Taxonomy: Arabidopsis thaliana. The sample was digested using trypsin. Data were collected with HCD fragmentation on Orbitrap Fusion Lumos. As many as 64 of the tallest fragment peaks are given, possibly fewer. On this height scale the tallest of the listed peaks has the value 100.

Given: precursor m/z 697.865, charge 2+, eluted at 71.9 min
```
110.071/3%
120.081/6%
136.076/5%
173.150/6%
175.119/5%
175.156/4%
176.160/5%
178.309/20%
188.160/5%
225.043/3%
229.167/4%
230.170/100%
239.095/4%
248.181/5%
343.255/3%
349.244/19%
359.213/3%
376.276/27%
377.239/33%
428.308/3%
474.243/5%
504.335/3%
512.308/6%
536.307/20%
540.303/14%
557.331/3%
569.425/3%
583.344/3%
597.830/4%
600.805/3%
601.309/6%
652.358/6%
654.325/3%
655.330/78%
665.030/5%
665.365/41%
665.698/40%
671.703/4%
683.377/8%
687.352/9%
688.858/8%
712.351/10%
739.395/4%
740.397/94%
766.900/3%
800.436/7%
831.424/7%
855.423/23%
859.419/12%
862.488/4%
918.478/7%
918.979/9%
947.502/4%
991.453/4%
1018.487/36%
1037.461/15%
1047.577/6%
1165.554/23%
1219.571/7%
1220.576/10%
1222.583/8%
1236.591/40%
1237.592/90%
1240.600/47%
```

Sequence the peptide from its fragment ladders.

Since the precursor at m/z 697.865 has charge 2+, its neutral mass is 1393.715 Da.

y ladder as read from the C-terminus, with water plus a proton (19.018) as the base:
y1 376.276: +357.258 = K(+229.16)
y2 536.307: +160.031 = C(+57.02)
y3 683.377: +147.070 = F
y4 740.397: +57.020 = G
y5 855.423: +115.026 = D
y6 1018.487: +163.064 = Y
Going from the last y ion to the whole peptide (MH+): 376.24 = F with the terminal +229.16

For the b series, read from the N-terminus and start from a proton (1.007):
b1 377.239: +376.232 = F with the terminal +229.16
b2 540.303: +163.064 = Y
b3 655.330: +115.027 = D
b4 712.351: +57.021 = G
b5 859.419: +147.068 = F
Taking water and the last b ion from MH+ leaves 517.29 = possibly C(+57.02) + K(+229.16)

The peptide matched here is (+229.16)-FYDGFC(+57.02)K(+229.16); its mass is calculated as 1393.711 Da.

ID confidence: 99%
Fragment assignments: imm F = 120.081 | imm Y = 136.076 | whole tag = 230.170 | a(1) = 349.244 | y(1) = 376.276 | b(1) = 377.239 | a(2) = 512.308 | y(2) = 536.307 | b(2) = 540.303 | b(3) = 655.330 | y(3)-H2O = 665.365 | y(3) = 683.377 | precursor-H2O++ = 688.858 | b(4) = 712.351 | y(4) = 740.397 | a(5) = 831.424 | y(5) = 855.423 | b(5) = 859.419 | y(6) = 1018.487